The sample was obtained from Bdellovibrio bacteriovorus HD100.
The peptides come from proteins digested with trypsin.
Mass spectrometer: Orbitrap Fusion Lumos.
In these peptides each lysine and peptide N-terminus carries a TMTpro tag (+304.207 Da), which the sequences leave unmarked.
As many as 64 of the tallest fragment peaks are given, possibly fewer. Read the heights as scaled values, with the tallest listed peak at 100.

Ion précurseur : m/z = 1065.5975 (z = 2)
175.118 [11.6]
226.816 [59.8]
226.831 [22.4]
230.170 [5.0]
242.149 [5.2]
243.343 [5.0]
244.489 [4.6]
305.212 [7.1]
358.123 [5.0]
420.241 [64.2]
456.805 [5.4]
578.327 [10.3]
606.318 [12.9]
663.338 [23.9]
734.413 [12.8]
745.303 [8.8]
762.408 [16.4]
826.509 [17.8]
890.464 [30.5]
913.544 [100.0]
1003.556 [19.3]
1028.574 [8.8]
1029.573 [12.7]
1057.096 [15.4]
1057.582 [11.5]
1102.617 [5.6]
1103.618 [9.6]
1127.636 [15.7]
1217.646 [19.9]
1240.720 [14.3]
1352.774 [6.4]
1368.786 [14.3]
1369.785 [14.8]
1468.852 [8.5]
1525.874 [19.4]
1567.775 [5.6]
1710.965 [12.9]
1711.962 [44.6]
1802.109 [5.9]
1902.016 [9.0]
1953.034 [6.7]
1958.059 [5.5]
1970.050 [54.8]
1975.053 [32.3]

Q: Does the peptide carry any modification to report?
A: No, nothing to report.

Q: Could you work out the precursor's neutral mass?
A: 2129.180 Da, which is the difference m/z − 1.00728 multiplied by 2.

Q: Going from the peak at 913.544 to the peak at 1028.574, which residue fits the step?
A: The two peaks differ by 115.030; this matches aspartate (D), residue mass 115.027.

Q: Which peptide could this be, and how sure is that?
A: DWGVQIVDSPLAGLLSR - 0.99

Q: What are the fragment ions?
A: 175.118 -> y1, 242.149 -> int QI, 305.212 -> tag ion, 420.241 -> b1, 578.327 -> a2, 606.318 -> b2, 663.338 -> b3, 734.413 -> a4, 762.408 -> b4, 826.509 -> y8, 890.464 -> b5, 913.544 -> y9, 1003.556 -> b6, 1028.574 -> y10, 1057.096 -> precursor-NH3^2+, 1102.617 -> b7, 1127.636 -> y11, 1217.646 -> b8, 1240.720 -> y12, 1368.786 -> y13, 1369.785 -> y13 iso1, 1710.965 -> y16